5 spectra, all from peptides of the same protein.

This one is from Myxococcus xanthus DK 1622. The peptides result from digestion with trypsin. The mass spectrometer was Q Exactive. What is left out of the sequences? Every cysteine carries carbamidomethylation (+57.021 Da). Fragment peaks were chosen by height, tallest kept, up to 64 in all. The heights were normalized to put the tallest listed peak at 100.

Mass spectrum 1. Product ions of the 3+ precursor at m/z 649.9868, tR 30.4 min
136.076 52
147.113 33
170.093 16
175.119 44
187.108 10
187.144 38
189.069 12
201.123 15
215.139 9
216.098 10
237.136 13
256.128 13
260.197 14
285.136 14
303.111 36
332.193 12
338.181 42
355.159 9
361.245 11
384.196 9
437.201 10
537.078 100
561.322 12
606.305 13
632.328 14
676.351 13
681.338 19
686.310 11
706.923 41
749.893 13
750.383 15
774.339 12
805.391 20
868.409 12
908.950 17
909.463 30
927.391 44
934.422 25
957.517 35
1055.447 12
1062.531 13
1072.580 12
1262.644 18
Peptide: MGNFHVSIKEEDEATLK
Assignment confidence: 99%
Explained peaks: 147.11 = y1 | 189.07 = b2 | 260.20 = y2 | 303.11 = b3 | 361.25 = y3 | 561.32 = y5 | 606.31 = y16^3+ | 676.35 = y6 | 686.31 = b6 | 749.89 = y13^2+ | 805.39 = y7 | 868.41 = b8-H2O | 908.95 = y16^2+ | 934.42 = y8 | 1062.53 = y9 | 1262.64 = y11

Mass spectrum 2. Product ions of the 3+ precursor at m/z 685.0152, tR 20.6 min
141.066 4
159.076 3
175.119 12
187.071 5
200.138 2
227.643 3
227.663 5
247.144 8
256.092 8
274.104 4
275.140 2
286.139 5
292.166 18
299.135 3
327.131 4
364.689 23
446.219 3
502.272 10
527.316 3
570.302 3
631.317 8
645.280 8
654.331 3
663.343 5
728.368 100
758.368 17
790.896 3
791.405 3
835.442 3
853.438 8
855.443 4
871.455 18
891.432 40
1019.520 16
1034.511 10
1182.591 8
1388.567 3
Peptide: ADSAKGDIIYKYPENNVR
Assignment confidence: 99%
Explained peaks: 159.08 = a2 | 175.12 = y1 | 187.07 = b2 | 200.14 = internal AK | 256.09 = b3-H2O | 274.10 = b3 | 286.14 = internal GDI | 292.17 = internal YK | 327.13 = b4-H2O | 364.69 = y6^2+ | 446.22 = y7^2+ | 502.27 = y4 | 631.32 = y5 | 645.28 = b7 | 654.33 = b12-H2O^2+ | 663.34 = b12^2+ | 728.37 = y6 | 758.37 = b8 | 853.44 = b9-H2O | 871.46 = b9 | 891.43 = y7 | 1019.52 = y8 | 1034.51 = b10 | 1182.59 = y9

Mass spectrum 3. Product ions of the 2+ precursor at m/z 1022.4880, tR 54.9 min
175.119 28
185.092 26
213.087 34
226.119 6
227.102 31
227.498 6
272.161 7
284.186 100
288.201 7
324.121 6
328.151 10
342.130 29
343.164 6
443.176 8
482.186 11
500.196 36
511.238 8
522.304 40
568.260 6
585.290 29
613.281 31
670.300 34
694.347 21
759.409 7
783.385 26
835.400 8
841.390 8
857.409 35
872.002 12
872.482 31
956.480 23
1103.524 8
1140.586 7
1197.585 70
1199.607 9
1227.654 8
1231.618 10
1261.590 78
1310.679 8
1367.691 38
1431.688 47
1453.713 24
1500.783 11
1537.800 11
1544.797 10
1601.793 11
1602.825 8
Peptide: DPETGLGIGTM(ox)VYGDFSIR
Assignment confidence: 99%
Explained peaks: 175.12 = y1 | 185.09 = a2 | 213.09 = b2 | 227.10 = internal PE | 272.16 = internal TGL | 288.20 = y2 | 324.12 = b3-H2O | 328.15 = internal PET | 342.13 = b3 | 443.18 = b4 | 482.19 = b5-H2O | 500.20 = b5 | 522.30 = y4 | 585.29 = a6 | 613.28 = b6 | 670.30 = b7 | 694.35 = y6 | 783.39 = b8 | 857.41 = y7 | 956.48 = y8 | 1103.52 = y9 | 1197.59 = y11-CH4SO | 1261.59 = y11 | 1367.69 = y13-CH4SO | 1431.69 = y13 | 1537.80 = y15-CH4SO | 1544.80 = y14 | 1601.79 = y15

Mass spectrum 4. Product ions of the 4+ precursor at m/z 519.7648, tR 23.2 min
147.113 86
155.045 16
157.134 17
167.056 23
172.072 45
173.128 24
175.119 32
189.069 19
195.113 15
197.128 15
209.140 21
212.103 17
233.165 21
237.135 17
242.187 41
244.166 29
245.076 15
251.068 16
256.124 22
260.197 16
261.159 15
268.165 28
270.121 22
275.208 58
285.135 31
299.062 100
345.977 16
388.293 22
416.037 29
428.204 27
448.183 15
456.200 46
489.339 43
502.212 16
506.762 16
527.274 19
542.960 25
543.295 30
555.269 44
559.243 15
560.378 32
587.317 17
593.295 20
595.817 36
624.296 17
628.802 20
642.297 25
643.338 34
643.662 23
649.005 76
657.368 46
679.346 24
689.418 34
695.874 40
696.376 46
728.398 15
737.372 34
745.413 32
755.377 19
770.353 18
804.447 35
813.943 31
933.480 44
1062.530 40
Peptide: MGNFHVSIKEEDEATLKK
Assignment confidence: 99%
Explained peaks: 147.11 = y1 | 189.07 = b2 | 275.21 = y2 | 388.29 = y3 | 456.20 = internal GNFH | 489.34 = y4 | 502.21 = internal KEED | 542.96 = y14^3+ | 543.30 = y14^3+ isotope | 560.38 = y5 | 595.82 = y10^2+ | 649.01 = y17^3+ | 689.42 = y6 | 695.87 = y12^2+ | 696.38 = y12^2+ isotope | 745.41 = y13^2+ | 804.45 = y7 | 813.94 = y14^2+ | 933.48 = y8 | 1062.53 = y9

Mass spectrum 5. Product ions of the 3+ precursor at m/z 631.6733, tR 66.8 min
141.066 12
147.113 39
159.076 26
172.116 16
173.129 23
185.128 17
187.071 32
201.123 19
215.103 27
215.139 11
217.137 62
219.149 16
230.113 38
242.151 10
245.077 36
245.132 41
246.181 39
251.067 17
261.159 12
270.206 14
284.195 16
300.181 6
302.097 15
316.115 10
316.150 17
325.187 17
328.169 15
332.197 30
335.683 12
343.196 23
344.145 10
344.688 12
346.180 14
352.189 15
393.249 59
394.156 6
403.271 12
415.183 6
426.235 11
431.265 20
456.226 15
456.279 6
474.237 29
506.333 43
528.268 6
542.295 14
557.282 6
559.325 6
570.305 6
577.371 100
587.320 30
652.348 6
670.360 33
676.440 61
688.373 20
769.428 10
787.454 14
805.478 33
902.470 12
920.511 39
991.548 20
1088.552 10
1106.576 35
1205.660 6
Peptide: MLTQLTVDADEVALFVK
Assignment confidence: 99%
Explained peaks: 147.11 = y1 | 159.08 = internal DA-CO | 173.13 = internal TV-CO | 185.13 = internal AL | 187.07 = internal DA | 201.12 = internal TV | 215.10 = internal VD | 215.14 = internal LT | 217.14 = a2 | 230.11 = internal TQ | 242.15 = internal QL | 245.08 = internal DE | 245.13 = b2 | 246.18 = y2 | 261.16 = internal LF | 284.20 = internal VAL | 302.10 = internal DAD | 316.12 = internal ADE | 316.15 = internal TVD | 325.19 = internal LTQ-H2O | 328.17 = b3-H2O | 332.20 = internal ALF | 343.20 = internal LTQ | 344.15 = internal DEV | 346.18 = b3 | 393.25 = y3 | 415.18 = internal ADEV | 431.27 = internal VALF | 456.23 = b4-H2O | 456.28 = internal LTQL | 474.24 = b4 | 506.33 = y4 | 559.33 = a5 | 570.31 = b5-NH3 | 577.37 = y5 | 587.32 = b5 | 670.36 = b6-H2O | 676.44 = y6 | 688.37 = b6 | 769.43 = b7-H2O | 805.48 = y7 | 902.47 = b8 | 920.51 = y8 | 991.55 = y9 | 1088.55 = y10-H2O | 1106.58 = y10 | 1205.66 = y11

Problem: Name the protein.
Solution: Antifreeze protein (MXAN_5582, Q1D0V2).

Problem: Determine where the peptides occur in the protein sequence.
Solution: ADSAKGDIIYKYPENNVR (19-36), MLTQLTVDADEVALFVK (37-53), DPETGLGIGTMVYGDFSIR (115-133), MGNFHVSIKEEDEATLK (216-232), MGNFHVSIKEEDEATLKK (216-233).

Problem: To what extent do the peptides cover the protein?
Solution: 21% coverage, from 72 of 349 residues.